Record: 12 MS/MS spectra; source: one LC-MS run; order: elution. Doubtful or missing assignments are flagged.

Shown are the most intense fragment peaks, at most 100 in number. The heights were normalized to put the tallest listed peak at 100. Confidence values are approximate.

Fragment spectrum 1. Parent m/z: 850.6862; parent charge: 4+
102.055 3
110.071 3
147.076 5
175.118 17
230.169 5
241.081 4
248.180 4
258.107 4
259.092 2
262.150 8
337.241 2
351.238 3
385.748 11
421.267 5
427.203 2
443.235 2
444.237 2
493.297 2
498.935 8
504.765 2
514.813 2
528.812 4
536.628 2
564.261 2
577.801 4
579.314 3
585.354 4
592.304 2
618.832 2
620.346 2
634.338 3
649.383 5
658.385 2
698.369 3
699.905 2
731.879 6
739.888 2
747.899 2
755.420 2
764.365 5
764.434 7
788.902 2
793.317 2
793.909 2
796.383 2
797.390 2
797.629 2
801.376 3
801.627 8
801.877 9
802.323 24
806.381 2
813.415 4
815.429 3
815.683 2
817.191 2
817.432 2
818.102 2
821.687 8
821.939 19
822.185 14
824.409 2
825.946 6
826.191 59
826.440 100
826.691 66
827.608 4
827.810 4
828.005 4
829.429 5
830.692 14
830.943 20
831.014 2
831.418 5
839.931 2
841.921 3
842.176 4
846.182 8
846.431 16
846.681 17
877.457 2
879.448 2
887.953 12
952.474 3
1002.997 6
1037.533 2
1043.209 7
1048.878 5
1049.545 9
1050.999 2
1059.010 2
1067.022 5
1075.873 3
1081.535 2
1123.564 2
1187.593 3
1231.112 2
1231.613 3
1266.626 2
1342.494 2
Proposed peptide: [+229.1629]-NK[+229.1629]S[+79.9663]ASGALQTEPTNPEK[+229.1629]DTVHHDR, probability 99%
Theoretical neutral mass: 3398.7188 Da
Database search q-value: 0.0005
Measured neutral mass: 3398.716 Da
Stretches of unproven order: N1-K2, G6-A7, P12-T13, P15-E16, K17-D18, T19-V20
Interpreted peaks:
y1	175.12
y3	427.20
y4	564.26
y8^2+	618.83
y10^2+	731.88
y11^2+	788.90
y13^2+	887.95
y13^3+	592.30
y14^2+	952.47
y15^2+	1003.00
y16^2+	1067.02
y17^2+	1123.56
y19^2+	1187.59
y20^2+	1231.11
y21^2+	1266.63
b2^2+	351.24
b7^2+	577.80
b8^2+	634.34
b9^2+	698.37
b11^2+	813.42
b18^3+	879.45
b22^3+	1037.53
b23^3+	1075.87
b3-H3PO4^2+	385.75
b4-H3PO4^2+	421.27
b5-H2O^2+	504.77
b6-H3PO4^2+	493.30
b7-H3PO4^2+	528.81
b8-H3PO4^2+	585.35
b9-H3PO4^2+	649.38
b10-H3PO4^2+	699.91
b10-H2O^2+	739.89
b11-H3PO4^2+	764.43
prec-H3PO4^4+	826.19
prec-H2O^4+	846.18
prec-NH3^4+	846.43
Imm-E	102.06
Imm-H	110.07
cleaved tag	230.17
prec-H3PO4^4+ isotope	826.44
prec-H3PO4^4+ 2nd isotope	826.69
prec-NH3^4+ isotope	846.68
y20^2+ isotope	1231.61

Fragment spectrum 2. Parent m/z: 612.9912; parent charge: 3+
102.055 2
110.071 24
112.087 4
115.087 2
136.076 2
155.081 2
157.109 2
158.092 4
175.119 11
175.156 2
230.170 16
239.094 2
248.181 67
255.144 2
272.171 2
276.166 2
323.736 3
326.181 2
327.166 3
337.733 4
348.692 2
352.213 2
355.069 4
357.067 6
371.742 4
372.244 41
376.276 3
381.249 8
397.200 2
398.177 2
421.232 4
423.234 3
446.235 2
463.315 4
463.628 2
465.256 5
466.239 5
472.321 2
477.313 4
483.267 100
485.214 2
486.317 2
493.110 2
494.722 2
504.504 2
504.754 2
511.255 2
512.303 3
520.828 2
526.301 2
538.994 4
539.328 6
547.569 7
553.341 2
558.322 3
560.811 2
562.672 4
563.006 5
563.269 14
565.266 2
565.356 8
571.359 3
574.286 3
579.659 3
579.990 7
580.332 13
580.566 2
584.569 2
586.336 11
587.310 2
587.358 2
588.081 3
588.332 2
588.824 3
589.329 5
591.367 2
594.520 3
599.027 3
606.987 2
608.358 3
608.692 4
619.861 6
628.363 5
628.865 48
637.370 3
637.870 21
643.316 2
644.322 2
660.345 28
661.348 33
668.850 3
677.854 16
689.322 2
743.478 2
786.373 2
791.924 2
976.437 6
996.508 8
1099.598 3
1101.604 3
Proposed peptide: [+229.1629]-SK[+229.1629]S[+79.9663]PISTDPPGGR, probability 95%
Theoretical neutral mass: 1835.9548 Da
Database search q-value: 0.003
Measured neutral mass: 1835.952 Da
Stretches of unproven order: S1-K2, P4-I5, S6-D8, P9-G12
Interpreted peaks:
y1	175.12
y5	483.27
y8	786.37
y10	996.51
b2^2+	337.73
b3^2+	421.23
b5^2+	526.30
b8^2+	677.85
y1-H2O	157.11
y1-NH3	158.09
y5-NH3	466.24
b3-H3PO4	743.48
b3-H3PO4^2+	372.24
b5-H3PO4^2+	477.31
b6-H3PO4^2+	520.83
b6-H2O^2+	560.81
b8-H3PO4^2+	628.87
b8-H2O^2+	668.85
prec-H3PO4^3+	580.33
prec-H2O^3+	606.99
Imm-R-NH3	112.09
cleaved tag	230.17

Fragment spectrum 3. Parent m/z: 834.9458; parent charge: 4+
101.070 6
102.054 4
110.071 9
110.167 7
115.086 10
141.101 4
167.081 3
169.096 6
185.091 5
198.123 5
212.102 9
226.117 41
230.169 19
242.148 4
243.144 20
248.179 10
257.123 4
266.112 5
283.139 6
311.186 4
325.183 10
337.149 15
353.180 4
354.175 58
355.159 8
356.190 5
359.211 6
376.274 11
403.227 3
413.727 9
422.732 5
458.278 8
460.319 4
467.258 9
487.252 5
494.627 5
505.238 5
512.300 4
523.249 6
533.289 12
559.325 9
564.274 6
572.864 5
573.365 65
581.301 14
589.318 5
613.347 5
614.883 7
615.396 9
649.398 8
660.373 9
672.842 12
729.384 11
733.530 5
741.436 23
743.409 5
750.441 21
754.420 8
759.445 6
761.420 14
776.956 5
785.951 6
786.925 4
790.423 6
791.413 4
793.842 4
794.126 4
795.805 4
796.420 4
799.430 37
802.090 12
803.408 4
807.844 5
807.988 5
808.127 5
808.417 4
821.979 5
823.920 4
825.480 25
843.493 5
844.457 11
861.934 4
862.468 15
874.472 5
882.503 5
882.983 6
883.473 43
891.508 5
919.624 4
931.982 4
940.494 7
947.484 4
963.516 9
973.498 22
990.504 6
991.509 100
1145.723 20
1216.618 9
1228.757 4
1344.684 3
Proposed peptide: [+229.1629]-EVTTTTEPQQLNPAPSST[+79.9663]PESVK[+229.1629]K[+229.1629], probability 95%
Theoretical neutral mass: 3335.7470 Da
Measured neutral mass: 3335.754 Da
Stretches of unproven order: P8-Q9, P13-A14, P15-T18, P19-E20, S21-V22
Interpreted peaks:
y1	376.27
y2	733.53
y4	919.62
y4^2+	460.32
y6	1145.72
y6^2+	573.37
y10^2+	799.43
y10^3+	533.29
y12^2+	883.47
y12^3+	589.32
y13^2+	940.49
b1	359.21
b2	458.28
b3	559.33
b4	660.37
b5	761.42
b6	862.47
b7	991.51
b9	1216.62
b10	1344.68
y7-H3PO4	1228.76
y7-H3PO4^2+	614.88
y10-H3PO4^2+	750.44
y10-H2O^2+	790.42
y12-H2O^2+	874.47
y13-H3PO4^2+	891.51
y13-NH3^2+	931.98
b5-H2O	743.41
b6-H2O	844.46
b7-H2O	973.50
a7	963.52
PA-CO internal	141.10
PS-H2O internal	167.08
PA internal	169.10
PS internal	185.09
PQ-CO internal	198.12
NP internal	212.10
PQ internal	226.12
QL internal	242.15
QQ internal	257.12
NPA internal	283.14
LNP internal	325.18
EPQ-H2O internal	337.15
PAPS internal	353.18
PQQ internal	354.18
EPQ internal	355.16
QLN internal	356.19
PQQL internal	467.26
PQQLN internal	581.30
Imm-Q	101.07
Imm-E	102.05
cleaved tag	230.17

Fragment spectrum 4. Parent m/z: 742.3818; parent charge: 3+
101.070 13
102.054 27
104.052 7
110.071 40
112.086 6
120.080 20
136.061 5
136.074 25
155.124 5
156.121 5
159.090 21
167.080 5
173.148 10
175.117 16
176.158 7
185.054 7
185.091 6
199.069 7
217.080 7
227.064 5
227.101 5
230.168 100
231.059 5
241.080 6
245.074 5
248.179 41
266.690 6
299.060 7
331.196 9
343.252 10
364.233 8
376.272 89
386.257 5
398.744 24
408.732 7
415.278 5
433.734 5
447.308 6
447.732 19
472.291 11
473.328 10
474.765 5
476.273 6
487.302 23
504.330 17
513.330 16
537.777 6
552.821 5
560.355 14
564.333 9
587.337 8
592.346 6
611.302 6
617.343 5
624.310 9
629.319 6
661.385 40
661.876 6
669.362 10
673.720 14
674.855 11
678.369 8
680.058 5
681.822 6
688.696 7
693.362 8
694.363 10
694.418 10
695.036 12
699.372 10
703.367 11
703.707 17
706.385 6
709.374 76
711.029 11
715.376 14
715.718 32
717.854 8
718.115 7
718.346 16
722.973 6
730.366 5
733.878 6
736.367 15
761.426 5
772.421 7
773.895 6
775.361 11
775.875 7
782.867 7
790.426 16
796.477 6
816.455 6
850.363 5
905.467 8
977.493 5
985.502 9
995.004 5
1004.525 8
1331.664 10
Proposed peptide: [+229.1629]-LEVRS[+79.9663]PTEVDEPGMK[+229.1629], probability 99%
Theoretical neutral mass: 2224.1216 Da
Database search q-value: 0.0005
Measured neutral mass: 2224.124 Da
Stretches of unproven order: V3-R4, P6-E8, V9-D10, G13-M14
Interpreted peaks:
y1	376.27
y3	564.33
y4	661.39
y4^2+	331.20
y5	790.43
y7	1004.53
y10	1331.66
b1	343.25
b2	472.29
b4^2+	364.23
b5^2+	447.73
b8^2+	611.30
b10^2+	718.35
b11^2+	782.87
y5-H2O	772.42
b5-H3PO4	796.48
b5-H3PO4^2+	398.74
b7-H2O^2+	537.78
b10-H3PO4^2+	669.36
b11-H3PO4^2+	733.88
prec-H2O^3+	736.37
Imm-E	102.05
Imm-M	104.05
Imm-R-NH3	112.09
cleaved tag	230.17

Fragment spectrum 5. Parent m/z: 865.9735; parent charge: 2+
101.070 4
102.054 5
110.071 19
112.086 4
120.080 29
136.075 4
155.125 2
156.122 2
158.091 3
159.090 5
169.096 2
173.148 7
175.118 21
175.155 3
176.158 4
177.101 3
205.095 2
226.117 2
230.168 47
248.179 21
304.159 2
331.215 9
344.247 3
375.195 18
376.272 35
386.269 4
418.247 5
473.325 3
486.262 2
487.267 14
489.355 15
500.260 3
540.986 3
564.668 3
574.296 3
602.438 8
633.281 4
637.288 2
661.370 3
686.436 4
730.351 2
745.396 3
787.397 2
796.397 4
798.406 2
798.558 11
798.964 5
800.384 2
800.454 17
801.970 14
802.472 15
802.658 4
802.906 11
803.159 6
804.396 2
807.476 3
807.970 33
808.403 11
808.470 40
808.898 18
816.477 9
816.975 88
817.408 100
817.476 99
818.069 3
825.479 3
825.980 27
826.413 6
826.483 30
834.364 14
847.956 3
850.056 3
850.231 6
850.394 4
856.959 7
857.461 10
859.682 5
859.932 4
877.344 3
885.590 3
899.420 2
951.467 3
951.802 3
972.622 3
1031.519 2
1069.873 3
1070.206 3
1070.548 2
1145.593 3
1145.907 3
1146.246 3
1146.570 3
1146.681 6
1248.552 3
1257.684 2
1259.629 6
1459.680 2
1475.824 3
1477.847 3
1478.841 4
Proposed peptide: [+229.1629]-TSS[+79.9663]SSSSPVLLK[+229.1629], probability 95%
Theoretical neutral mass: 1729.9269 Da
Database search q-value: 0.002
Measured neutral mass: 1729.932 Da
Stretches of unproven order: P8-V9
Interpreted peaks:
y1	376.27
y2	489.36
y3	602.44
y5	798.56
y6	885.59
y7	972.62
y9	1146.68
b1	331.22
b2	418.25
b3-H3PO4	487.27
b4-H3PO4	574.30
b9-H3PO4	1031.52
b11-H3PO4	1257.68
prec-H3PO4^2+	816.98
prec-H2O^2+	856.96
cleaved tag	230.17
prec-H3PO4^2+ isotope	817.48
prec-H2O^2+ isotope	857.46

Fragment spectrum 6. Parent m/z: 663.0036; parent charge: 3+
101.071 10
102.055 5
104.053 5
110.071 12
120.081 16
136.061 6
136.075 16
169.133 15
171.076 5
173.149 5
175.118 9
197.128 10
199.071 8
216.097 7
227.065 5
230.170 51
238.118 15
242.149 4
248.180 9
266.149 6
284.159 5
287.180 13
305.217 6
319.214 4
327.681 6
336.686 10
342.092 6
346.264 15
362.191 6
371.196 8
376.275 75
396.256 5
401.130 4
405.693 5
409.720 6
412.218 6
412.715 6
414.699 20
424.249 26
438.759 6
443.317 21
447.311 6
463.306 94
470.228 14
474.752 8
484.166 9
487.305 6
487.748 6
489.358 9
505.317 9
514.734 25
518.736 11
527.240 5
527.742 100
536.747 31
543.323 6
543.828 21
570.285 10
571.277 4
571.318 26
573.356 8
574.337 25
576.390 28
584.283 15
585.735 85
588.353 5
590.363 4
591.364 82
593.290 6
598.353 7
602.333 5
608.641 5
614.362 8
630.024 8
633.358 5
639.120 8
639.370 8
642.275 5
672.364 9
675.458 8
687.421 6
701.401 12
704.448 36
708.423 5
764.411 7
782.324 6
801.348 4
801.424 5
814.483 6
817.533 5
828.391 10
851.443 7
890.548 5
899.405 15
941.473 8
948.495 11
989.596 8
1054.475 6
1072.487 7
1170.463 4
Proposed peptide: [+229.1629]-GHFTS[+79.9663]TDDLLQSK[+229.1629], probability 90%
Theoretical neutral mass: 1985.9865 Da
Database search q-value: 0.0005
Measured neutral mass: 1985.989 Da
Stretches of unproven order: G1-H2, S5-D8
Interpreted peaks:
y1	376.28
y2	463.31
y3	591.36
y4	704.45
y5	817.53
b2	424.25
b3	571.32
b4	672.36
b4^2+	336.69
b8	1170.46
b8^2+	585.74
b9^2+	642.28
y3-H2O	573.36
y3-NH3	574.34
y3-H2O^2+	287.18
y4-NH3	687.42
b4-H2O^2+	327.68
b5-H3PO4^2+	371.20
b8-H3PO4	1072.49
b8-H3PO4^2+	536.75
b9-H3PO4^2+	593.29
a2	396.26
a3	543.32
QS internal	216.10
LQ internal	242.15
Imm-Q	101.07
Imm-H	110.07
Imm-F	120.08
cleaved tag	230.17

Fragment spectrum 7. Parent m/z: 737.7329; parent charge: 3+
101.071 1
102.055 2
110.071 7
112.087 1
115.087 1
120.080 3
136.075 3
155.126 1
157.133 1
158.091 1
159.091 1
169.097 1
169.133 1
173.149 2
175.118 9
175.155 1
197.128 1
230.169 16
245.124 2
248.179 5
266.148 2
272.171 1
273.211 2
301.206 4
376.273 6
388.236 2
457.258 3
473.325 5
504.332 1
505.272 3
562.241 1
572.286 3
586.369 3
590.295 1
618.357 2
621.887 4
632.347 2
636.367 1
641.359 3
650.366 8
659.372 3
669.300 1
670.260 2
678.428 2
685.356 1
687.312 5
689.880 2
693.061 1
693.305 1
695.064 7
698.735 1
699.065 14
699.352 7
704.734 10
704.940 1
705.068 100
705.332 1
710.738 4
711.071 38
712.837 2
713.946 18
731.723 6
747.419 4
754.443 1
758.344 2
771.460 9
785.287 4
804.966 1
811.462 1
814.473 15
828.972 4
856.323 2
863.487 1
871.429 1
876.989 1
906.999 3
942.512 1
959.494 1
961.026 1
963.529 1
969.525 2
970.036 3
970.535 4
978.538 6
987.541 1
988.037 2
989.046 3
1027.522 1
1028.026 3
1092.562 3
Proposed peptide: [+229.1629]-ASS[+79.9663]DDALAK[+229.1629]PVLGSVSR, probability 95%
Theoretical neutral mass: 2210.1714 Da
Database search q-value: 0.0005
Measured neutral mass: 2210.177 Da
Stretches of unproven order: P10-V11, G13-S16
Interpreted peaks:
y1	175.12
y5	505.27
y6	618.36
y8	814.47
y9^2+	586.37
y10^2+	621.89
y11^2+	678.43
y12^2+	713.95
y13^2+	771.46
y14^2+	828.97
b1	301.21
b2	388.24
b4	670.26
b5	785.29
b6	856.32
b9^2+	699.35
y1-NH3	158.09
y2-NH3	245.12
y12-H2O^2+	704.94
y15-H3PO4^2+	863.49
y16-H3PO4^2+	907.00
b3-H3PO4	457.26
b4-H3PO4	572.29
b5-H3PO4	687.31
b6-H3PO4	758.34
b7-H3PO4	871.43
b9-H3PO4^2+	650.37
b12-H3PO4^2+	804.97
b14-H3PO4^2+	876.99
b16-H3PO4^2+	970.04
a1	273.21
prec-H3PO4^3+	705.07
prec-H2O^3+	731.72
PV-CO internal	169.13
PV internal	197.13
Imm-R-NH3	112.09
cleaved tag	230.17
b16-H3PO4^2+ isotope	970.54

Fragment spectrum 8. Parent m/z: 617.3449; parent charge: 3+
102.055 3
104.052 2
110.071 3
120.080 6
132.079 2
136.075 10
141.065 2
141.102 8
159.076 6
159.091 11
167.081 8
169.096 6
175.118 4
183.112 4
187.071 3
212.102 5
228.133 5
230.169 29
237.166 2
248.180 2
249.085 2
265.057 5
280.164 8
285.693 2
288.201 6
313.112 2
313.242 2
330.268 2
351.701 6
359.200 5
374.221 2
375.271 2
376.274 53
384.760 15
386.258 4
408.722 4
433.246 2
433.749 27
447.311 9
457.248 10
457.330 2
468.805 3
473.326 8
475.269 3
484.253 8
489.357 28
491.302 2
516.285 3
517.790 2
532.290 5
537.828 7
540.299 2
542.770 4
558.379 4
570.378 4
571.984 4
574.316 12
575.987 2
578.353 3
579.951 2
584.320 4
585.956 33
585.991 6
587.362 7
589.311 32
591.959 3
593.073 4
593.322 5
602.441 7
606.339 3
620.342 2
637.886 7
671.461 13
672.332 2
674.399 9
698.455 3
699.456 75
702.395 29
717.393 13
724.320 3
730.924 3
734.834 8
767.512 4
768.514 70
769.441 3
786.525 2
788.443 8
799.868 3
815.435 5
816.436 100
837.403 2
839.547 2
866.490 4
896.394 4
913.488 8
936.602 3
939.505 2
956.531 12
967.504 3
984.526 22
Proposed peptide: [+229.1629]-GSTGGLNPAPS[+79.9663]ILK[+229.1629], probability 99%
Theoretical neutral mass: 1849.0116 Da
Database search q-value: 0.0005
Measured neutral mass: 1849.013 Da
Stretches of unproven order: G1-S2
Interpreted peaks:
y1	376.27
y2	489.36
y3	602.44
y4	769.44
y5	866.49
y5^2+	433.75
y7^2+	517.79
b2	374.22
b3	475.27
b4	532.29
b5	589.31
b6	702.40
b7	816.44
b8	913.49
b9	984.53
y4-H3PO4	671.46
y5-H3PO4	768.51
y5-H3PO4^2+	384.76
y6-H3PO4	839.55
y7-H3PO4	936.60
y7-H3PO4^2+	468.81
b9-NH3	967.50
a6	674.40
a7	788.44
a9	956.53
TG-H2O internal	141.07
PA-CO internal	141.10
TG internal	159.08
PA internal	169.10
NP internal	212.10
LN internal	228.13
PS[+79.9663] internal	265.06
cleaved tag	230.17

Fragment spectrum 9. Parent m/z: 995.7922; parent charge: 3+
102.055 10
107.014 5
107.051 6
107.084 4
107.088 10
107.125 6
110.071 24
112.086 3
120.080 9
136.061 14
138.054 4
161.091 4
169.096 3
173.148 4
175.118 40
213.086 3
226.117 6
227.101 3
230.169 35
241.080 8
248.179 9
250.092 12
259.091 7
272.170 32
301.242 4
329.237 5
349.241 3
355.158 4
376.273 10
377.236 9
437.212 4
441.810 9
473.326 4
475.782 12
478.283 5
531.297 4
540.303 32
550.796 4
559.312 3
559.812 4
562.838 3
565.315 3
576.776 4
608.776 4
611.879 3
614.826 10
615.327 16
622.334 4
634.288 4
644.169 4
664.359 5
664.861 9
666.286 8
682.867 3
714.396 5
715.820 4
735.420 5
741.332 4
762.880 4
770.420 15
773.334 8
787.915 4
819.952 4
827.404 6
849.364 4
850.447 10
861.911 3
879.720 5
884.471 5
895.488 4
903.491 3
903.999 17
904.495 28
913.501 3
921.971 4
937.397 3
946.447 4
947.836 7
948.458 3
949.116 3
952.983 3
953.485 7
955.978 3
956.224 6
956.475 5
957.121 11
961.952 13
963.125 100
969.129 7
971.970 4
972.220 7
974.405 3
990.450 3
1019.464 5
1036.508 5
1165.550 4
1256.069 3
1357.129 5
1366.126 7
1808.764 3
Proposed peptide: [+229.1629]-FTSGIDDAES[+79.9663]EC[+57.0215]GLDEGVK[+229.1629]FDR, probability 99%
Theoretical neutral mass: 2984.3516 Da
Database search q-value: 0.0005
Measured neutral mass: 2984.355 Da
Stretches of unproven order: D7-A8, G13-D15, G17-K19, F20-D21
Interpreted peaks:
y1	175.12
y3	437.21
y6^2+	475.78
y7^2+	540.30
y10^2+	682.87
y11^2+	762.88
y12^2+	827.40
b1	377.24
b2	478.28
b3	565.32
b4	622.33
b5	735.42
b6	850.45
b8	1036.51
b9	1165.55
y7-H2O^2+	531.30
y13-H3PO4^2+	861.91
y15-H3PO4^2+	961.95
y16-H3PO4^2+	1019.46
y21-H3PO4^2+	1256.07
b15-H3PO4	1808.76
b21-H3PO4^2+	1357.13
a1	349.24
prec-H3PO4^3+	963.13
Imm-E	102.06
Imm-R-NH3	112.09
Imm-F	120.08
cleaved tag	230.17

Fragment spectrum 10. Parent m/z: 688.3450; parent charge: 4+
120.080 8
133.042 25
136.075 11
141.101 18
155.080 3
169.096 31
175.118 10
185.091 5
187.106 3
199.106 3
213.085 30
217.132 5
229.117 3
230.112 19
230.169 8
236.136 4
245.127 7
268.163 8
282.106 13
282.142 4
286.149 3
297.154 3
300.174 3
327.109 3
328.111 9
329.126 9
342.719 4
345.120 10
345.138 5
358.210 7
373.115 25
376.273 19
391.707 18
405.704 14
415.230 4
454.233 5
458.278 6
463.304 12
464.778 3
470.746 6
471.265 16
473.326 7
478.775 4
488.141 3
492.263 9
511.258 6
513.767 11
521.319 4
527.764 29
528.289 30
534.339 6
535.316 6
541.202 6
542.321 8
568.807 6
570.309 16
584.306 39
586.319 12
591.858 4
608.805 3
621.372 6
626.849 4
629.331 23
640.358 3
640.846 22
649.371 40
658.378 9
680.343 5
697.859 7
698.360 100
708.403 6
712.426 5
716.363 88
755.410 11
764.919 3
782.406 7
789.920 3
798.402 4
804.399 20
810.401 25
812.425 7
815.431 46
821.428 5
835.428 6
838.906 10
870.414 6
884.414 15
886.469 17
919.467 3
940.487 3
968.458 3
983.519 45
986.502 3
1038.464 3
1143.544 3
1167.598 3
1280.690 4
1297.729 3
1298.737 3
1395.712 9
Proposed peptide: [+229.1629]-RSS[+79.9663]GLPFLLDPDC[+57.0215]PAVSTGPAQR, probability 50% / [+229.1629]-RS[+79.9663]SGLPFLLDPDC[+57.0215]PAVSTGPAQR, probability 45%
The site of the modification is ambiguous.
Measured neutral mass: 2749.351 Da
Interpreted peaks under the best match:
y1	175.12
y4	471.27
y4^2+	236.14
y5	528.29
y6	629.33
y7	716.36
y8	815.43
y9	886.47
y10	983.52
y10^2+	492.26
y11	1143.54
b5	810.40
b5^2+	405.70
b6^2+	454.23
b7^2+	527.76
b8	1167.60
b8^2+	584.31
b9	1280.69
b9^2+	640.85
b10	1395.71
b10^2+	698.36
b12^2+	804.40
b13^2+	884.41
b15^2+	968.46
y2-NH3	286.15
y5-NH3	511.26
y8-NH3	798.40
b3-H3PO4	542.32
b4-H3PO4^2+	300.17
b5-H3PO4	712.43
b7-H3PO4^2+	478.78
b8-H3PO4^2+	535.32
b9-H3PO4^2+	591.86
b10-H3PO4	1297.73
b10-H3PO4^2+	649.37
b12-H3PO4^2+	755.41
b13-H3PO4^2+	835.43
b15-H3PO4^2+	919.47
a5	782.41
PA-CO internal	141.10
GP internal	155.08
PA internal	169.10
DP-CO internal	185.09
VS internal	187.11
DP internal	213.09
PF-CO internal	217.13
LD internal	229.12
PF internal	245.13
GLP internal	268.16
PAQ internal	297.15
DPD internal	328.11
C[+57.0215]PA internal	329.13
LPF internal	358.21
PDC[+57.0215] internal	373.12
GLPF internal	415.23
DPDC[+57.0215] internal	488.14
PDC[+57.0215]PA internal	541.20
PFLLD internal	586.32
Imm-F	120.08
Imm-C(cam)	133.04
cleaved tag	230.17
b10-H3PO4 isotope	1298.74

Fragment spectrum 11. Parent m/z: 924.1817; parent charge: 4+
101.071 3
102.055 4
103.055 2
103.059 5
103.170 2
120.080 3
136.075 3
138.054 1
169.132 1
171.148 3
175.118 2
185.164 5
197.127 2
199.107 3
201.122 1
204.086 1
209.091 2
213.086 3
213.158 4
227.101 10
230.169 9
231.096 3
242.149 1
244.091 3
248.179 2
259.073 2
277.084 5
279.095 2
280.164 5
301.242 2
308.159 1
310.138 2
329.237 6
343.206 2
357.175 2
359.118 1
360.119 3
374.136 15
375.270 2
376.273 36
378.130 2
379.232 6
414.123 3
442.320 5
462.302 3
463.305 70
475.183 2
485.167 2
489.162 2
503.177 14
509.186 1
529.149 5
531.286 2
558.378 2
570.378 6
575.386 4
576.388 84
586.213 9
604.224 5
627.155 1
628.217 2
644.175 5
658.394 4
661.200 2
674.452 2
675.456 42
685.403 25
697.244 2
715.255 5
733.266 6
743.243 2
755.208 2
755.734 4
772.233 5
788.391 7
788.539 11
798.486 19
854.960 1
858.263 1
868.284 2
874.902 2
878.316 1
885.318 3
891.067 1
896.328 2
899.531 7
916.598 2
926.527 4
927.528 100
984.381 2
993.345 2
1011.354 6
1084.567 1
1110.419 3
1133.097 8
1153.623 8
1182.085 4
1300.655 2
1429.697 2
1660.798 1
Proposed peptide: [+229.1629]-VLQDLEPEM[+15.9949]ETEYDVDS[+79.9663]DNDDQLVLSK[+229.1629], probability 65% / [+229.1629]-VLQDLEPEM[+15.9949]ET[+79.9663]EYDVDSDNDDQLVLSK[+229.1629], probability 30% / [+229.1629]-VLQDLEPEM[+15.9949]ETEY[+79.9663]DVDSDNDDQLVLSK[+229.1629], probability 5%
The site of the modification is ambiguous.
Measured neutral mass: 3692.698 Da
Interpreted peaks under the best match:
y1	376.27
y2	463.31
y3	576.39
y4	675.46
y5	788.54
y6	916.60
b1	329.24
b2	442.32
b3	570.38
b4	685.40
b5	798.49
b6	927.53
b8	1153.62
b9	1300.66
b10	1429.70
y3-H2O	558.38
a1	301.24
a6	899.53
LV-CO internal	185.16
EP-CO internal	199.11
LS internal	201.12
EP-H2O internal	209.09
ET-H2O internal	213.09
LV internal	213.16
EP internal	227.10
ET internal	231.10
LQ internal	242.15
QD internal	244.09
EM[+15.9949]-H2O internal	259.07
EM[+15.9949] internal	277.08
YD internal	279.10
LQD internal	357.18
DDQ internal	359.12
M[+15.9949]ET-H2O internal	360.12
PEM[+15.9949] internal	374.14
M[+15.9949]ET internal	378.13
EPEM[+15.9949] internal	503.18
TEYD internal	509.19
PEM[+15.9949]ET internal	604.22
PEM[+15.9949]ETE internal	733.27
Imm-Q	101.07
Imm-E	102.06
Imm-Y	136.08
cleaved tag	230.17

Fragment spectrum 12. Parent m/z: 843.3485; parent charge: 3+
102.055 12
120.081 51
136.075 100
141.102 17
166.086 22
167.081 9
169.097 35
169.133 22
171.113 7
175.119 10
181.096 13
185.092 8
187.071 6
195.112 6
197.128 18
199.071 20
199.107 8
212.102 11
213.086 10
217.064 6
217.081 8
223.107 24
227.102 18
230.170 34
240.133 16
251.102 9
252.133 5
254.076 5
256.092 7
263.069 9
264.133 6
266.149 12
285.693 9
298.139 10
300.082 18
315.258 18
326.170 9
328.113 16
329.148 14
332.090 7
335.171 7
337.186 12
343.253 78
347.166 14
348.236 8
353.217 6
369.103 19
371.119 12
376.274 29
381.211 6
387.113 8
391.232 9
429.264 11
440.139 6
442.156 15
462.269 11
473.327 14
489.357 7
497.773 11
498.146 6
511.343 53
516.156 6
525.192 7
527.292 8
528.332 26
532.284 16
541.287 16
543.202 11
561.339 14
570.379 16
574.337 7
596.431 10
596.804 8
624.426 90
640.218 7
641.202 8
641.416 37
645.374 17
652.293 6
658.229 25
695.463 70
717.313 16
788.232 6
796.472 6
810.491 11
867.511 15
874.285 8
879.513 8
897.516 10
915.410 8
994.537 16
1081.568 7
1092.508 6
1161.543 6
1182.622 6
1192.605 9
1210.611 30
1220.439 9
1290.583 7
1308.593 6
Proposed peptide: [+229.1629]-IPALADS[+79.9663]DSEPDDNTDM[+15.9949]SYF, probability 95%
Theoretical neutral mass: 2527.0189 Da
Measured neutral mass: 2527.024 Da
Stretches of unproven order: P2-A3, S7-D8, S9-E10, P11-S18
Interpreted peaks:
y1	166.09
y2	329.15
y10	1220.44
b1	343.25
b3	511.34
b4	624.43
b5	695.46
b6	810.49
b8	1092.51
b10	1308.59
b7-H3PO4	879.51
b8-H3PO4	994.54
b9-H3PO4	1081.57
b9-H2O	1161.54
b10-H3PO4	1210.61
b10-H2O	1290.58
a1	315.26
a4	596.43
PDD internal	328.11
PALA internal	353.22
PDDN internal	442.16
PDDNT internal	543.20
PDDNTD internal	658.23
Imm-E	102.06
Imm-F	120.08
Imm-Y	136.08
cleaved tag	230.17

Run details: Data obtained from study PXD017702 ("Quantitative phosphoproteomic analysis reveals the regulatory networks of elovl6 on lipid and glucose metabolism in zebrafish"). Source organism: Danio rerio. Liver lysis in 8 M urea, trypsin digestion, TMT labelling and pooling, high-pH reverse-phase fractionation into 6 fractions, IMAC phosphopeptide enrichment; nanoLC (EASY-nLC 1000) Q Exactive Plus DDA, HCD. Experimental condition: material: liver; extract: IMAC phosphopeptide enrichment; tmt mix: wild type and elovl6 knockout livers. Proteins were cut into peptides with trypsin. The instrument in this experiment was Q Exactive Plus; ions were fragmented by HCD.